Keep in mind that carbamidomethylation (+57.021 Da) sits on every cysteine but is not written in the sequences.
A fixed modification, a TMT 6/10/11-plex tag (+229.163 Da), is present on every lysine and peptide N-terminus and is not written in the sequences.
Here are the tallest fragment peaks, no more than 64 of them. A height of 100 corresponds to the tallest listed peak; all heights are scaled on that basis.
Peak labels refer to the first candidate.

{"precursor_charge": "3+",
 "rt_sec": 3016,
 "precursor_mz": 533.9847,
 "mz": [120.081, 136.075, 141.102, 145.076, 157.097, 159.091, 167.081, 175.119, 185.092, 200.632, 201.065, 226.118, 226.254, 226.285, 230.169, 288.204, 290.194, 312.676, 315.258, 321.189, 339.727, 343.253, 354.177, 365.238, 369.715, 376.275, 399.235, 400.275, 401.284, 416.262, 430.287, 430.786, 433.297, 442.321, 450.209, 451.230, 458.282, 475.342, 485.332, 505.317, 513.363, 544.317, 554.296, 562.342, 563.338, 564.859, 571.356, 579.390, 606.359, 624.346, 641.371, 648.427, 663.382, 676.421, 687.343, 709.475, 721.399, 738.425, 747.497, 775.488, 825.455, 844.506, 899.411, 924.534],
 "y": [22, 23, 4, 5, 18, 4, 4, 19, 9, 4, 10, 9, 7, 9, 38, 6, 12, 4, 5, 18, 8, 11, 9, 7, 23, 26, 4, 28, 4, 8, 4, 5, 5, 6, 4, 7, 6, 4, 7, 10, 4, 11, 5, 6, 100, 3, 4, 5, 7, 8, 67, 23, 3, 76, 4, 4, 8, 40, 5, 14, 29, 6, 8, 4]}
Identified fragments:
mz,ion
175.119,y1
288.204,y2
416.262,y3
544.317,y4
641.371,y5
321.189,y5²⁺
738.425,y6
369.715,y6²⁺
825.455,y7
343.253,b1
400.275,b2
563.338,b3
676.421,b4
775.488,b5
399.235,y3-NH3
624.346,y5-NH3
312.676,y5-NH3²⁺
721.399,y6-NH3
844.506,b6-H2O
315.258,a1
648.427,a4
747.497,a5
157.097,internal SP-CO
167.081,internal SP-H2O
185.092,internal SP
226.118,internal PQ
354.177,internal PQQ
451.230,internal PPQQ
136.075,immonium Y
230.169,cleaved tag
Possible sequences:
1. LGYLVSPPQQIR - 0.99
Chemical formula: C71[13C]4H123N18[15N]O19 | Calculated monoisotopic mass: 1598.9347 Da | Intensity explained: 73% | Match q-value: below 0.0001 | Source protein: E3 ubiquitin-protein ligase RBBP6 (RBBP6, Q7Z6E9) | Organism: Homo sapiens | Order not fixed by the main ion series: none

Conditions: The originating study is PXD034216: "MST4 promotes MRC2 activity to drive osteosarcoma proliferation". The sample was taken from Homo sapiens. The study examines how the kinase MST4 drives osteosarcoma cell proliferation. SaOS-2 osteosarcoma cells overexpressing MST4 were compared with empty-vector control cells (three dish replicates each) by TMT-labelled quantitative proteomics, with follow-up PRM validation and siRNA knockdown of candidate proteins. Recorded for this sample: strain: SaOS-2; material: osteosarcoma cells; tmt mix: MST4 overexpression and empty vector control, three replicates each. The protease used was trypsin. Acquired on Orbitrap Fusion with HCD.